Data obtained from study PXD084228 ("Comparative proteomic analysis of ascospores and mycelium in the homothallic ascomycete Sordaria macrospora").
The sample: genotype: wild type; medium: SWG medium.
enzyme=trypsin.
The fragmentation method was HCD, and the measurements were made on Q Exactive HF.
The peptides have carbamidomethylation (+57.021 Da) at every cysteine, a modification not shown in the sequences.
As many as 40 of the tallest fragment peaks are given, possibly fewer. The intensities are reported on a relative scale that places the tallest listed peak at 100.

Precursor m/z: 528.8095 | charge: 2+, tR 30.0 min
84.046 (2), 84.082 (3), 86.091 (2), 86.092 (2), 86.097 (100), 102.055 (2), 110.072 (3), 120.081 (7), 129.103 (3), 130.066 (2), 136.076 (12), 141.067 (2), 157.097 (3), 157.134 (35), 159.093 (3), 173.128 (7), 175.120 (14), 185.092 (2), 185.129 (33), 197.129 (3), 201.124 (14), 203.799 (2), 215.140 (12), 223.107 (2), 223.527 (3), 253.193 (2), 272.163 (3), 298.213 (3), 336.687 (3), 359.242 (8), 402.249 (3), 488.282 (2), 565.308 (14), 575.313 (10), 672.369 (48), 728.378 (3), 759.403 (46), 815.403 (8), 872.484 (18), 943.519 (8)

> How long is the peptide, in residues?
Residues: 10.

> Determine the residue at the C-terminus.
Arginine, i.e. R.

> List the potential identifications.
LAISPSEAIR, confident, 99%

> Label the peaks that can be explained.
* 175.120 = y1
* 359.242 = y3
* 488.282 = y4
* 575.313 = y5
* 672.369 = y6
* 336.687 = y6++
* 759.403 = y7
* 872.484 = y8
* 943.519 = y9
* 185.129 = b2
* 298.213 = b3
* 157.134 = a2
* 157.097 = int(SP-CO)
* 173.128 = int(IS-CO)
* 185.092 = int(SP)
* 201.124 = int(IS)
* 272.163 = int(AIS)
* 84.046 = immonium E-H2O
* 86.097 = immonium L/I
* 102.055 = immonium E

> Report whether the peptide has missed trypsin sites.
Count: 0.

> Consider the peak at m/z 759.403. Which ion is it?
mz=759.403; ion=y7; description=the last 7 residues (SPSEAIR), charge 1+

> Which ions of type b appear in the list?
b2 and b3.